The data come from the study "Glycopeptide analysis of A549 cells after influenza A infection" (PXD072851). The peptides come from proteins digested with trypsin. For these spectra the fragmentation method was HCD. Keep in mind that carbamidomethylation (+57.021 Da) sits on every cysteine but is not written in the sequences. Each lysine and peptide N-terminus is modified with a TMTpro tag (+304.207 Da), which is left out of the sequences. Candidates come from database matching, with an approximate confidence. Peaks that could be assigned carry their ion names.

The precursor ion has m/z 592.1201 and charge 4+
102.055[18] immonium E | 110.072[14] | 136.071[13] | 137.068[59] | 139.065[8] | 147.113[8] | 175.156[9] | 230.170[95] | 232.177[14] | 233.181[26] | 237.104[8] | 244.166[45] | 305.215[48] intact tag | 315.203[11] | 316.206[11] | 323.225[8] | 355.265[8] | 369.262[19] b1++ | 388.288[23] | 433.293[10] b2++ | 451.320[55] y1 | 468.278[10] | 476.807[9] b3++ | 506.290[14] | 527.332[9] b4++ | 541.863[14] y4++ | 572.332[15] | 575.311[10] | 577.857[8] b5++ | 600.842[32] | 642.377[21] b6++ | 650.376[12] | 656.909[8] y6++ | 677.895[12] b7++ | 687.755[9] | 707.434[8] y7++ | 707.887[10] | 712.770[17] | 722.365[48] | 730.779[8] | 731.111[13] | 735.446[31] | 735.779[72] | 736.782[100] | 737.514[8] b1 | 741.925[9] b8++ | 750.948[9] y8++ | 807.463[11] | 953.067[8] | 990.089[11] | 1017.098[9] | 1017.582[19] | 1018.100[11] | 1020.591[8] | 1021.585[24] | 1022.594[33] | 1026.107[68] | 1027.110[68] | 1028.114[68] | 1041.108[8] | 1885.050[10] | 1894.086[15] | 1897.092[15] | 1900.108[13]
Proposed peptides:
- KQSTTEAQKK	90%
Modifications: only the fixed ones
Elemental formula: C79[13C]28H185N19[15N]8O30
Monoisotopic mass: 2364.4483 Da
Precursor mass error: +1.3 ppm
Explained intensity: 19%
Cleavages seen: 9 of 9
Protein match: Nuclear mitotic apparatus protein 1 (NUMA1, Q14980)
Residues: 2024-2033
Neutral mass: 2364.451 Da
Residues the ladder does not order: none